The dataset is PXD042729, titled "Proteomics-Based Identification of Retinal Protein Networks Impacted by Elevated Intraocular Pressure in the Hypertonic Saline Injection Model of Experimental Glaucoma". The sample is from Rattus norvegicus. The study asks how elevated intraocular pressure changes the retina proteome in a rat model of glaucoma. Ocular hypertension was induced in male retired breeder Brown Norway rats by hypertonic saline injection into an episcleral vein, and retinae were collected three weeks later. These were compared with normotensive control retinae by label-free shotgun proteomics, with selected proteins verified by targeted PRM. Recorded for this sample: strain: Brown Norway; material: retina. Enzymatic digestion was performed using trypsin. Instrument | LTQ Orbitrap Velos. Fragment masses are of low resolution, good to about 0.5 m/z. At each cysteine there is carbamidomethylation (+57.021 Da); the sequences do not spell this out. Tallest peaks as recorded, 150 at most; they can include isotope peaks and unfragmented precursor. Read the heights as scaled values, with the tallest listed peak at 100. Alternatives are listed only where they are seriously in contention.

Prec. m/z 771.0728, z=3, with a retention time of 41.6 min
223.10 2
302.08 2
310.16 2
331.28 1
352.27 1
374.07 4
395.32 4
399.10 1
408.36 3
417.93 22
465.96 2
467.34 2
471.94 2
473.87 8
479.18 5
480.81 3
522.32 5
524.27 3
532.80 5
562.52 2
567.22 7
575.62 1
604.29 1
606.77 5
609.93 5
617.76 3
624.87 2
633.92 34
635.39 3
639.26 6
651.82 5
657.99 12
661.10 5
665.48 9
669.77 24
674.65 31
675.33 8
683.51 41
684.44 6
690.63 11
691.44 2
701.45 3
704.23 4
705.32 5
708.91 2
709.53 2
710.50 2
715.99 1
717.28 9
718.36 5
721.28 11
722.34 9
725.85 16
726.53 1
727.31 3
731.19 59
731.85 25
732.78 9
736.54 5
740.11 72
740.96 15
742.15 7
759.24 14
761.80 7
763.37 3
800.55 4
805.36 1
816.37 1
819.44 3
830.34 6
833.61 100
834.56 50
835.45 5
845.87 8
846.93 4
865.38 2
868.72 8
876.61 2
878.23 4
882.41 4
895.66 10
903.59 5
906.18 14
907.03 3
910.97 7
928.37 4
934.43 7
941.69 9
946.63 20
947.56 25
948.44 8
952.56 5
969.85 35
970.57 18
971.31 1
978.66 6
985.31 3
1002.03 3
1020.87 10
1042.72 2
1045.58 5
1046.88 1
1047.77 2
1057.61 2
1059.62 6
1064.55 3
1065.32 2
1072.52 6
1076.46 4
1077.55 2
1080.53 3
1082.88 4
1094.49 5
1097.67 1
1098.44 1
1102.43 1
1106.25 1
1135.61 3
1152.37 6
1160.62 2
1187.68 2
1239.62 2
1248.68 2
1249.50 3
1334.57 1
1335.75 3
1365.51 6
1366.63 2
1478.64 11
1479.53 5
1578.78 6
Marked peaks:
473.87 → y8^2
522.32 → y4
532.80 → b11^2
633.92 → b13^2
635.39 → y5
683.51 → b14^2
731.19 → b15-H2O^2
736.54 → y6
740.11 → b15^2
830.34 → b9
833.61 → y7
834.56 → y7+i
895.66 → b18^2
946.63 → y8
969.85 → y18^2
1045.58 → y9
1064.55 → b11
1365.51 → b14
1366.63 → b14+i
1478.64 → b15
1479.53 → b15+i
Proposed sequence: ASNTGAGDRFSSDVLPTLLVYK
Confidence in the match: 99%
Modifications: none; Formula: C102H163N27O34; Share of listed intensity explained: 45%; Backbone bonds with an ion: 9 of 21; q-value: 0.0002; Species: Rattus norvegicus; Observed mass: 2310.197 Da